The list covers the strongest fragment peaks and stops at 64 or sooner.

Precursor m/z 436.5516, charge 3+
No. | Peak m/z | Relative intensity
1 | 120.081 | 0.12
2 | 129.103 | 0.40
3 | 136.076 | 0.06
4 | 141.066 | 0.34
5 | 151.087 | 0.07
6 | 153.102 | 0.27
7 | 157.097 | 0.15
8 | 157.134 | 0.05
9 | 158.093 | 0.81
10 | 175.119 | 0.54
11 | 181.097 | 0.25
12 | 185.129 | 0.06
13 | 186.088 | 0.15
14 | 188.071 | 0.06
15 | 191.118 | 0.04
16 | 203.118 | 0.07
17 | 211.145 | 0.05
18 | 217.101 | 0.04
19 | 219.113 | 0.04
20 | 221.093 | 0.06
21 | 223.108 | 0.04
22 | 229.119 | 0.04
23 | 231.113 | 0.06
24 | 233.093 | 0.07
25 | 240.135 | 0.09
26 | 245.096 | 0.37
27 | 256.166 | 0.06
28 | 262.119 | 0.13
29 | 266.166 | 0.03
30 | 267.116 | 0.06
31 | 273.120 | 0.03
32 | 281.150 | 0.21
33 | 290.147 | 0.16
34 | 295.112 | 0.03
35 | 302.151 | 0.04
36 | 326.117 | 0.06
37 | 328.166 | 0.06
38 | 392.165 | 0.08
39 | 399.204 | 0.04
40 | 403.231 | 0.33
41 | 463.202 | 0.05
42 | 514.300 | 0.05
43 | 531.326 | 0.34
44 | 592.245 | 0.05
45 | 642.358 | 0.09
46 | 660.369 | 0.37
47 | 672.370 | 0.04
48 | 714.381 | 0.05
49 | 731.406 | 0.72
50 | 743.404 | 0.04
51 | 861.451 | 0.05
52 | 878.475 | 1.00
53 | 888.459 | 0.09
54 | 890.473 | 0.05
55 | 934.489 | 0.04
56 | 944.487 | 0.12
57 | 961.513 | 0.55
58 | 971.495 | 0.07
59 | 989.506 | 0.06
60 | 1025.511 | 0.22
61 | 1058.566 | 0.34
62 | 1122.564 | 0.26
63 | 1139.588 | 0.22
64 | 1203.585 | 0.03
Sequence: NAPM(ox)FAEKIDR
Match probability: 99%
Modifications: oxidation on M4
Elemental formula: C56H90N16O18S
Error: -0.8 ppm
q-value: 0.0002
Source protein: Annexin (nex-1, G5EEA8)
Residues: 15-25
Taxon: Caenorhabditis elegans
Cleavage: one end was not made by the enzyme
Labelled peaks: 120.08 (immonium F); 158.09 (a2+); 175.12 (y1+); 186.09 (b2+); 191.12 (internal FA-CO); 217.10 (internal PM(ox)-CO); 219.11 (internal FA); 229.12 (internal ID); 245.10 (internal PM(ox)); 266.17 (y4++); 267.12 (internal M(ox)F-CO); 273.12 (y2-NH3+); 290.15 (y2+); 295.11 (internal M(ox)F); 392.17 (internal PM(ox)F); 403.23 (y3+); 463.20 (internal APM(ox)F); 514.30 (y4-NH3+); 531.33 (y4+); 592.25 (internal PM(ox)FAE); 642.36 (y5-H2O+); 660.37 (y5+); 714.38 (y6-NH3+); 731.41 (y6+); 861.45 (y7-NH3+); 878.48 (y7+); 961.51 (y8-CH4SO+); 1025.51 (y8+); 1058.57 (y9-CH4SO+); 1122.56 (y9+)

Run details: Source species: Caenorhabditis elegans. Recorded for this sample: strain: syp-4::ha(ie29); gfp::cosa-1(meIs8); genotype: HA-tagged SYP-4, GFP-tagged COSA-1; material: meiotic nuclei from germline; time: young adult (48 hours after L1); medium: peptone-enriched nematode growth medium with E. coli OP50; treatment: bait: anti-HA antibody (SYP-4::HA); extract: anti-HA immunoprecipitation, in-gel digestion. Proteins were digested with chymotrypsin.